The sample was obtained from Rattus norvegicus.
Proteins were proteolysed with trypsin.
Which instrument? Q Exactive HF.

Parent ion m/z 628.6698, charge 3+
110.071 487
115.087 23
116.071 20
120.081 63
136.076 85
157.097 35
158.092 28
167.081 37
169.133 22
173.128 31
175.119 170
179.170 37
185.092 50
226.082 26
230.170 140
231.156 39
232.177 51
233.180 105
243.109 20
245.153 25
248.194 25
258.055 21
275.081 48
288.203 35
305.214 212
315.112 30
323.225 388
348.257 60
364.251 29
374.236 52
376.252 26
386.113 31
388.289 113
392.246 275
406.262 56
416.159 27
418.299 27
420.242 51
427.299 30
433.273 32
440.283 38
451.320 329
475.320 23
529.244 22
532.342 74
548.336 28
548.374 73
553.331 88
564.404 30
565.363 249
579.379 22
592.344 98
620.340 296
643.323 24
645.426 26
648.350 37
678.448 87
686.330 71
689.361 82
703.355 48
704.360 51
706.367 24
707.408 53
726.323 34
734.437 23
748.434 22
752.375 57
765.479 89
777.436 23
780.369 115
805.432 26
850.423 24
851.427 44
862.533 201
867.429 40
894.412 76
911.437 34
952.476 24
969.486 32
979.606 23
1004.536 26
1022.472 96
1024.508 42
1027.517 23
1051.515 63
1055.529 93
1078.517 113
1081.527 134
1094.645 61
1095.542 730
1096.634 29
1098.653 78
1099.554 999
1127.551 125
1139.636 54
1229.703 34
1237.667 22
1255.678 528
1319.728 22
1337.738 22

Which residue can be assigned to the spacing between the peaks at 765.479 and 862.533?
Observed 97.054, residue mass 97.053, matched to proline (P).

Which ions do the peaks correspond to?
{"y1": 451.320, "y2": 565.363, "y3": 678.448, "y4": 765.479, "y5": 862.533, "b1": 392.246, "b3": 620.340, "b4": 780.369, "b5": 894.412, "b6": 1022.472, "y2-17": 548.336, "y4-18^2": 374.236, "a1": 364.251, "a3": 592.344, "a4": 752.375, "cleaved tag": 305.214}

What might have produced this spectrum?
{"(+304.21)-SPMC(+57.02)NQPSINK(+304.21)": "high"}